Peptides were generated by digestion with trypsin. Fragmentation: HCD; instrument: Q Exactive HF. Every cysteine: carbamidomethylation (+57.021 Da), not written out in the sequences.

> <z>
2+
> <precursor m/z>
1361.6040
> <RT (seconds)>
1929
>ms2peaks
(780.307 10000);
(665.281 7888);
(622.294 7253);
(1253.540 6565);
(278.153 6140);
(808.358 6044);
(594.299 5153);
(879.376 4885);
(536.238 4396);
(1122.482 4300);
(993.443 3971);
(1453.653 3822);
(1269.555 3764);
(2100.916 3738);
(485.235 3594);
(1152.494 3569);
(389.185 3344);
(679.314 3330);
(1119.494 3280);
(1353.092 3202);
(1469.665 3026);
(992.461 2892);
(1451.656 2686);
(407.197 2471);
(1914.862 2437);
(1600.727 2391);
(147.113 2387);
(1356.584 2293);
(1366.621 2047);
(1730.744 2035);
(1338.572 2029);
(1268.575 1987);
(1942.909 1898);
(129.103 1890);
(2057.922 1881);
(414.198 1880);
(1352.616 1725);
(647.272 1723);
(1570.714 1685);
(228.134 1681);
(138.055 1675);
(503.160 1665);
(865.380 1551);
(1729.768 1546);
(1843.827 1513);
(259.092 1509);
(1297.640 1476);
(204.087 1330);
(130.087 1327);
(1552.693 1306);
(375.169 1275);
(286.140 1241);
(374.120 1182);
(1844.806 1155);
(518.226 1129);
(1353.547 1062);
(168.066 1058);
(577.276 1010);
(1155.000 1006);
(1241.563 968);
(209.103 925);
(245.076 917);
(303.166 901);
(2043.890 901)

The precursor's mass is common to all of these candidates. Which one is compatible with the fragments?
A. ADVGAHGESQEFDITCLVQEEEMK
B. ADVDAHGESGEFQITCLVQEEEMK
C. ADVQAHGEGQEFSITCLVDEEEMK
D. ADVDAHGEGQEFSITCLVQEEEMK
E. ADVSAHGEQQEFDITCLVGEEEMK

C fits best.

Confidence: 0.99
Interpreted peaks: y1-H2O = 129.10 | y1-NH3 = 130.09 | y1 = 147.11 | int AH = 209.10 | int VQ = 228.13 | int DE = 245.08 | int EE = 259.09 | y2 = 278.15 | b3 = 286.14 | int DEE = 374.12 | int ITC = 375.17 | y3-H2O = 389.19 | y3 = 407.20 | b4 = 414.20 | b5 = 485.24 | int DEEE = 503.16 | y4-H2O = 518.23 | y4 = 536.24 | a6 = 594.30 | b6 = 622.29 | y5-H2O = 647.27 | y5 = 665.28 | b7 = 679.31 | y6 = 780.31 | b8 = 808.36 | b9 = 865.38 | y7 = 879.38 | y8 = 992.46 | b10 = 993.44 | y19++ = 1119.49 | b11 = 1122.48 | y9 = 1152.49 | y20++ = 1155.00 | a12 = 1241.56 | y10 = 1253.54 | y22++ = 1268.58 | b12 = 1269.56 | b13-H2O = 1338.57 | precursor-NH3++ = 1353.09 | b13 = 1356.58 | y11 = 1366.62 | b14-H2O = 1451.66 | y12 = 1453.65 | b14 = 1469.67 | b15-H2O = 1552.69 | b15 = 1570.71 | y13 = 1600.73 | y14 = 1729.77 | b16 = 1730.74 | b17 = 1843.83 | y16 = 1914.86 | b18 = 1942.91 | y17 = 2043.89 | b19 = 2057.92 | y18 = 2100.92